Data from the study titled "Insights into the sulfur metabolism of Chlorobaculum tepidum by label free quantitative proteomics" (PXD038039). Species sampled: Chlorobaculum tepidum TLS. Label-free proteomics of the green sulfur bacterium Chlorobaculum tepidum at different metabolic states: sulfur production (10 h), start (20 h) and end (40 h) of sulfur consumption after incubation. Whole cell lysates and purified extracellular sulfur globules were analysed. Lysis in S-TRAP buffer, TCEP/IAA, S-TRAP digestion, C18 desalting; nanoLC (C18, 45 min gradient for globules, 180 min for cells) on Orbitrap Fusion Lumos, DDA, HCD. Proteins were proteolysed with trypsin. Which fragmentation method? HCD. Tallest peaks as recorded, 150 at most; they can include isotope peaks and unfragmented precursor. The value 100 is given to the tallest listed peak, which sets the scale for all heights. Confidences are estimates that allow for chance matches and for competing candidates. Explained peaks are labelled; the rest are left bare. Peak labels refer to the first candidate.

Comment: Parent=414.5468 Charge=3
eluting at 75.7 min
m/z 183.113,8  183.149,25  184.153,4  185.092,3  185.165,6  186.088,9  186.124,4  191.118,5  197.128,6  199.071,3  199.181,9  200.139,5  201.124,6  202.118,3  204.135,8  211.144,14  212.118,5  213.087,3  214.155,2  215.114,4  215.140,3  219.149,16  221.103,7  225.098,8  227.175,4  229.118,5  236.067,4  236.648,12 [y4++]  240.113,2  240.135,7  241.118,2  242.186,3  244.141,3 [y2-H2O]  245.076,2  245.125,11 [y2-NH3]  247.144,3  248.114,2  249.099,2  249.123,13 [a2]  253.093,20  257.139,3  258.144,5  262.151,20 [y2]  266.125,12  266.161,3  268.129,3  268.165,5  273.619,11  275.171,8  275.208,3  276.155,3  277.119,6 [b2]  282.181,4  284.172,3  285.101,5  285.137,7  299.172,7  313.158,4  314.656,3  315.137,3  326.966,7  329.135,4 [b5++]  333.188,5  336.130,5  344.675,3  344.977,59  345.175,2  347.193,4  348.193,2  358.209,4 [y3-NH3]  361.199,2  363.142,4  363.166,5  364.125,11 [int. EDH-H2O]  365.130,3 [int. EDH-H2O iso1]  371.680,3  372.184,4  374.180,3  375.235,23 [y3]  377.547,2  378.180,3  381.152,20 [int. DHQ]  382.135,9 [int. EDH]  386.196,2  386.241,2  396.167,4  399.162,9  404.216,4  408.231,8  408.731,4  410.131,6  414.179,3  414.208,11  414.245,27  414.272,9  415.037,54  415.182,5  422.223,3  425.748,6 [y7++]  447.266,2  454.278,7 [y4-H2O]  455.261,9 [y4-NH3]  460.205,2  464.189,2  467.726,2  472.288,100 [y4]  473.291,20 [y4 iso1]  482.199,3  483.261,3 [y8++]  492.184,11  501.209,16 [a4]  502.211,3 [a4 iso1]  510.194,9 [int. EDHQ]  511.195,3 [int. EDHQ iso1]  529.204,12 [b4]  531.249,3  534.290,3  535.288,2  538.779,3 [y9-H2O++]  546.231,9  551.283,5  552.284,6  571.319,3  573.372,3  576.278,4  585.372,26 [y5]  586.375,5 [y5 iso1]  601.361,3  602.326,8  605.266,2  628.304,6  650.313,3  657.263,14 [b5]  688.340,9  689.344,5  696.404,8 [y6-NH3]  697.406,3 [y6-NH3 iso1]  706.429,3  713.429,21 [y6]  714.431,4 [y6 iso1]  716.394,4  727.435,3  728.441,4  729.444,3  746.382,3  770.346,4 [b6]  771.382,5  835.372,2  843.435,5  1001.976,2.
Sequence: FEDHQLPISR (0.99)
Calculated monoisotopic mass: 1240.6200 Da
Precursor mass error: -1.2 ppm
Species: Chlorobaculum tepidum